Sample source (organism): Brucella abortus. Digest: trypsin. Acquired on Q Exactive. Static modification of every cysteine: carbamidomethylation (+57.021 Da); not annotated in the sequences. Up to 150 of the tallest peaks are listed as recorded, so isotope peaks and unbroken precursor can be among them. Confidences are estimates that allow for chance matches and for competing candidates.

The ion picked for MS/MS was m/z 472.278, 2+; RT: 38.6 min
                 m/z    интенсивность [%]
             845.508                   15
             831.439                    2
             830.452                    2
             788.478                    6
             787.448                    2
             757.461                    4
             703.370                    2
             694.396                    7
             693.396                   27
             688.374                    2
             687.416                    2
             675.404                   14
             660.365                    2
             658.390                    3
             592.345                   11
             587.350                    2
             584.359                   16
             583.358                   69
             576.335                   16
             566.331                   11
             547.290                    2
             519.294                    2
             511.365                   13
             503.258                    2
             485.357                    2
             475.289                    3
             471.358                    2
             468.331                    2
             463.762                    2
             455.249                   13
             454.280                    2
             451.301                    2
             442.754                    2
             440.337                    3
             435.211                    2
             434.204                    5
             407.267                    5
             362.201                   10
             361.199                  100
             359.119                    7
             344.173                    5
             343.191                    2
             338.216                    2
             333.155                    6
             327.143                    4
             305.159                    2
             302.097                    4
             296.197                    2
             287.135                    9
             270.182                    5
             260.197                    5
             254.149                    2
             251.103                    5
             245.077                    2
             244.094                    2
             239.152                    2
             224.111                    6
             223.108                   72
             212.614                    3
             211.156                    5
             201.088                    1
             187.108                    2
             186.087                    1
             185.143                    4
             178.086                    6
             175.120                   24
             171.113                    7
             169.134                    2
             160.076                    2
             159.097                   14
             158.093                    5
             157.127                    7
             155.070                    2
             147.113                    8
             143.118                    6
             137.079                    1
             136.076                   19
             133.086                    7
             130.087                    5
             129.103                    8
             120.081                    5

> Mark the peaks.
361.199 = y2, 583.358 = b5, 175.120 = y1, 584.359 = b5 M+1, 566.331 = b5-NH3, 362.201 = y2 M+1, 344.173 = y2-NH3, 158.093 = y1-NH3, 440.337 = a4, 787.448 = y6, 468.331 = b4, 463.762 = prec-NH3++, 451.301 = b4-NH3, 239.152 = b2-NH3, 688.374 = y5, 343.191 = y2-H2O, 338.216 = b3-NH3

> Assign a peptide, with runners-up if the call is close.
RVVIDWR
Chance of being right: 0.99
Other possibilities: nothing close

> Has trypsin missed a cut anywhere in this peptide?
1, namely after R1.

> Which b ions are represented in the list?
b4 and b5.